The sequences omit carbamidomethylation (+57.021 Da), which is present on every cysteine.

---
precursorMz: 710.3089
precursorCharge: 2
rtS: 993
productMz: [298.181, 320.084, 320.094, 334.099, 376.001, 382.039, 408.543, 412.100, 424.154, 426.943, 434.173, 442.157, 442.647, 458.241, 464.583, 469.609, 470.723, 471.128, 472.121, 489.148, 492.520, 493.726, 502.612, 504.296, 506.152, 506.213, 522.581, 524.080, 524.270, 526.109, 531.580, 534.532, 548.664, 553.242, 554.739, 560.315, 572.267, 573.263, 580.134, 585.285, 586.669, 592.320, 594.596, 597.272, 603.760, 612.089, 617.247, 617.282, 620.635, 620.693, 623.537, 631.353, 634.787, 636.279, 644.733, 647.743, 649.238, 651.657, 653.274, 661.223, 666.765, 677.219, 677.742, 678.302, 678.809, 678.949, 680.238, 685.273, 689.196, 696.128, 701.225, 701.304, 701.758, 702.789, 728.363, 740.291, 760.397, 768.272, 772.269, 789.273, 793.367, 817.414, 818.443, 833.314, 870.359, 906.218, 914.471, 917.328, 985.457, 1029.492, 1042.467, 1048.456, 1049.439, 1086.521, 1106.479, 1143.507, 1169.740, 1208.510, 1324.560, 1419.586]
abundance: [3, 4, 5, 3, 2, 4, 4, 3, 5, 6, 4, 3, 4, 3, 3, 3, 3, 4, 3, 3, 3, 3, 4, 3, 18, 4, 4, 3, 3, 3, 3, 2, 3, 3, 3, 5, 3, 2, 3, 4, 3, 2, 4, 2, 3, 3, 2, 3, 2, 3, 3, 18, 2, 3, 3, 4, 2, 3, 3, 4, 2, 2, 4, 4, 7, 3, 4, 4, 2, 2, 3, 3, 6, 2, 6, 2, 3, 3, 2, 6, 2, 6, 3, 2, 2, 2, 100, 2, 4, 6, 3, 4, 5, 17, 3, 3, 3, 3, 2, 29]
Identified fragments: [(560.315, "y5"), (631.353, "y6 +A"), (760.397, "y7 +E"), (817.414, "y8 +G"), (914.471, "y9 +P"), (1029.492, "y10 +D"), (1086.521, "y11 +G"), (617.282, "y12²⁺ +M[+15.9949]"), (506.152, "b5"), (789.273, "b8 +PGE"), (917.328, "b10 +AG"), (585.285, "y12-CH4SO²⁺"), (442.157, "b5-CH4SO"), (701.304, "precursor-H2O²⁺"), (320.094, "internal M[+15.9949]GD")]
Leading candidate: GEM[+15.9949]GDPGEAGQSIR, probability 99%
Mods: oxidation on M3 | Calculated monoisotopic mass: 1418.6096 Da | Mass error: -4.5 ppm | Explained intensity: 40% | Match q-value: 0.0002 | Source protein: Complement C1q subcomponent subunit B-like (c1qb, A0A8D0AH35) | Residues: 47-60 | Residues whose order the peaks leave open: G1-E2, Q11-R14

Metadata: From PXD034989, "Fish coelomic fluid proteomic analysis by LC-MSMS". Cleaved with trypsin. Measurements were performed with timsTOF Pro as the instrument.